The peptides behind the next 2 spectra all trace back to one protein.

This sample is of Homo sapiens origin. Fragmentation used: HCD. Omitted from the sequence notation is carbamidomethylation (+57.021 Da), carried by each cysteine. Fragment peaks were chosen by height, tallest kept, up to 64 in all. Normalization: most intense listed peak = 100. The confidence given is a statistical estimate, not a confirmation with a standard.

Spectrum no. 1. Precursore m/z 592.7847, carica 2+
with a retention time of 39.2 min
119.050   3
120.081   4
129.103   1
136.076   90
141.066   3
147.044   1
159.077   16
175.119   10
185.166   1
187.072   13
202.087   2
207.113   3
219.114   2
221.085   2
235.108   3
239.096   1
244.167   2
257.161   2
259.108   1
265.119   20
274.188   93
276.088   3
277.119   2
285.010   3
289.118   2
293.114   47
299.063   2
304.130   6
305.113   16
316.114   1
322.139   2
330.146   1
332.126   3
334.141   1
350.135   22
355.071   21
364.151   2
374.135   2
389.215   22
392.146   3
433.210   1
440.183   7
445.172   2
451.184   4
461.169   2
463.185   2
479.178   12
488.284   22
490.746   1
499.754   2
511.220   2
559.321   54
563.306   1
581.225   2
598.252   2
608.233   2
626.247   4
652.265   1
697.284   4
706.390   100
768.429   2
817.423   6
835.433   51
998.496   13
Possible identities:
1. DAYEFAVDVR - 99%
Assigned peaks:
120.08  F immonium
136.08  Y immonium
159.08  a2
175.12  y1
187.07  b2
207.11  internal AY-CO
219.11  internal FA
235.11  internal AY
257.16  y2-NH3
259.11  internal EF-H2O
265.12  internal YE-CO
274.19  y2
277.12  internal EF
293.11  internal YE
322.14  a3
332.13  b3-H2O
350.14  b3
364.15  internal AYE
389.22  y3
433.21  internal FAVD
440.18  internal YEF
451.18  a4
461.17  b4-H2O
479.18  b4
488.28  y4
490.75  y8-H2O(2+)
499.75  y8(2+)
511.22  internal AYEF
559.32  y5
598.25  a5
608.23  b5-H2O
626.25  b5
697.28  b6
706.39  y6
817.42  y7-H2O
835.43  y7
998.50  y8

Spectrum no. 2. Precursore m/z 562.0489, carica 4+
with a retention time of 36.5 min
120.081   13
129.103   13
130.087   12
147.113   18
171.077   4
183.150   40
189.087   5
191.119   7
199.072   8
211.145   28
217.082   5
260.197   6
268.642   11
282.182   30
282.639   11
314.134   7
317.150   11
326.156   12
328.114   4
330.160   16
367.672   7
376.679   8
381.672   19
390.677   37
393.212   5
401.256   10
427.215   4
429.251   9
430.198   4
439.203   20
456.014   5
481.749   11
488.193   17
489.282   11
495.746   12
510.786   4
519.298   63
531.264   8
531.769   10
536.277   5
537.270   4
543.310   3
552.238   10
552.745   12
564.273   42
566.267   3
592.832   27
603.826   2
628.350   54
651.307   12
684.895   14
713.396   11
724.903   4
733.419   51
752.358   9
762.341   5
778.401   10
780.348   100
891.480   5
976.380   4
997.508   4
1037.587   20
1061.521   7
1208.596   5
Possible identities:
1. [+42.0106]-MRPHSEPLAFPARPGGAGNIK - 99%
Assigned peaks:
120.08  F immonium
129.10  y1-H2O
130.09  y1-NH3
147.11  y1
183.15  internal PL-CO
189.09  internal SE-CO
199.07  internal SE-H2O
211.15  internal PL
217.08  internal SE
260.20  y2
282.18  internal PLA
282.64  b4(2+)
314.13  internal SEP
317.15  b5-H2O(2+)
326.16  b5(2+)
330.16  b2
381.67  b6-H2O(2+)
390.68  b6(2+)
427.22  b3
429.25  internal PLAF
430.20  b7-H2O(2+)
439.20  b7(2+)
489.28  y15(3+)
495.75  b8(2+)
510.79  y11-NH3(2+)
519.30  y11(2+)
531.26  b9(2+)
531.77  b9(2+) 13C
536.28  a4
564.27  b4
592.83  y12(2+)
628.35  y13(2+)
651.31  b5
684.90  y14(2+)
713.40  y8
724.90  y15-NH3(2+)
733.42  y15(2+)
752.36  a6
762.34  b6-H2O
780.35  b6
1037.59  y11
1061.52  b9
1208.60  b10

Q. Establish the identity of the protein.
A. Heat shock protein beta-7 (HSPB7, Q9UBY9).

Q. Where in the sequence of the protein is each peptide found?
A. MRPHSEPLAFPARPGGAGNIK (56-76), DAYEFAVDVR (80-89).

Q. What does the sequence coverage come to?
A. Coverage 18% (31/170 residues).